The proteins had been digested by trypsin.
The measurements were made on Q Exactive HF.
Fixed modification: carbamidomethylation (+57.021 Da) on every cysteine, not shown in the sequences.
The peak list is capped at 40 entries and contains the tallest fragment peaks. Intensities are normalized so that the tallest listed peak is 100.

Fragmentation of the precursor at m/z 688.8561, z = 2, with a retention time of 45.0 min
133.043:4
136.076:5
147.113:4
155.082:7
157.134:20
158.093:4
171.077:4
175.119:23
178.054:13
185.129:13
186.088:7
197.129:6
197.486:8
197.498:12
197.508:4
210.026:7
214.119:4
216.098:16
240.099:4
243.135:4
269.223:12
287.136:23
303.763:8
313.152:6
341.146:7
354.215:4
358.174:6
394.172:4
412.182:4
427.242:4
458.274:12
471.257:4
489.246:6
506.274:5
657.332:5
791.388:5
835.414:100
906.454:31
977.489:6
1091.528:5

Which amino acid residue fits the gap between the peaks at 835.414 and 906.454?
The interval measures 71.040 and matches alanine (A), residue mass 71.037.

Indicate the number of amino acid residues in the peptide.
Residue count: 13.

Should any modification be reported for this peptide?
No, there is none to report.

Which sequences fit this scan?
ALTNAAPMTPSFR, probability 0.99

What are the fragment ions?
{"175.119": "y1", "506.274": "y4", "835.414": "y7", "906.454": "y8", "977.489": "y9", "489.246": "y9^2", "1091.528": "y10", "185.129": "b2", "471.257": "b5", "158.093": "y1-17", "157.134": "a2", "186.088": "int NA", "216.098": "int TN", "287.136": "int TNA", "358.174": "int TNAA"}

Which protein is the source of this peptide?
Endonuclease domain containing 1 (ENDOD1, F6RVV9), residues 159 to 171.

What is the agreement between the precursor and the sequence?
The calculated m/z comes out at 688.8532, for an error of +4.2 ppm.